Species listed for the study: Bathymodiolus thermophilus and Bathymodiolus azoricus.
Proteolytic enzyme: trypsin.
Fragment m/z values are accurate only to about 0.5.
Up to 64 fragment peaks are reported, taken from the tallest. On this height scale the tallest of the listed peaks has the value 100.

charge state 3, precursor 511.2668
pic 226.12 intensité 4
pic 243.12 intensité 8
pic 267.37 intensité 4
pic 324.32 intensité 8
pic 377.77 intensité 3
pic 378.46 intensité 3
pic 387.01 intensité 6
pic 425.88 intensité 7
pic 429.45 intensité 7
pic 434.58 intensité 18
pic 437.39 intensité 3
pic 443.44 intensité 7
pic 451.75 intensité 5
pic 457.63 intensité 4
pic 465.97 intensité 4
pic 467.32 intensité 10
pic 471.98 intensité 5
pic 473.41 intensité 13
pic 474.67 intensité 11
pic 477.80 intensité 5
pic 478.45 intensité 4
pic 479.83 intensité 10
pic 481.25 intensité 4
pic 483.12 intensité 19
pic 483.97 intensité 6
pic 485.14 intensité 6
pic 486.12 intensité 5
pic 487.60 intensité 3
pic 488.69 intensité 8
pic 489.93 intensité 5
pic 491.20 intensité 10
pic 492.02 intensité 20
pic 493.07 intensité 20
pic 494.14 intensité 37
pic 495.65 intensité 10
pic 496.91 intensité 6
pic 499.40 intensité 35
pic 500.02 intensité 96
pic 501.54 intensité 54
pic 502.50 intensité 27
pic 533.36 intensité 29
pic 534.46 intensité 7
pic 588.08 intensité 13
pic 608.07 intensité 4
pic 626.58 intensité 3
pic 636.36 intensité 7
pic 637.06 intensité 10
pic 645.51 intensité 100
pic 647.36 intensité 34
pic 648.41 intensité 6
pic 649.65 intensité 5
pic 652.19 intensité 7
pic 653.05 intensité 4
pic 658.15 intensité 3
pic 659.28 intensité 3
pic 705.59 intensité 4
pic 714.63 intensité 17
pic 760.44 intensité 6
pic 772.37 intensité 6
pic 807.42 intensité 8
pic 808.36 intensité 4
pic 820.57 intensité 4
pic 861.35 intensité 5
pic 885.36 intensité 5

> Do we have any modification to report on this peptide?
No.

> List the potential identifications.
NQDNKATINPAFAK
Estimated confidence: very strong, 99%
Lower-ranked matches: none

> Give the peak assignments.
533.36: y5, 647.36: y6, 324.32: y6^2, 760.44: y7, 861.35: y8, 588.08: y11^2, 645.51: y12^2, 473.41: y13^3, 243.12: b2, 772.37: b7, 885.36: b8, 500.02: b9^2, 226.12: b2-NH3, 491.20: b9-H2O^2, 534.46: y5 isotope, 648.41: y6 isotope

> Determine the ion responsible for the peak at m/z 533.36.
That's y5 at m/z 533.36, in other words the last 5 residues (PAFAK), charge 1+.

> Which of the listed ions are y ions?
y5, y6, y7, y8, y11, y12 and y13.

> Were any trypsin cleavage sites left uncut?
Cleavage did not occur after K5; the total is 1.

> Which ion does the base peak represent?
At m/z 645.51: y12^2, corresponding to the last 12 residues (DNKATINPAFAK), charge 2+.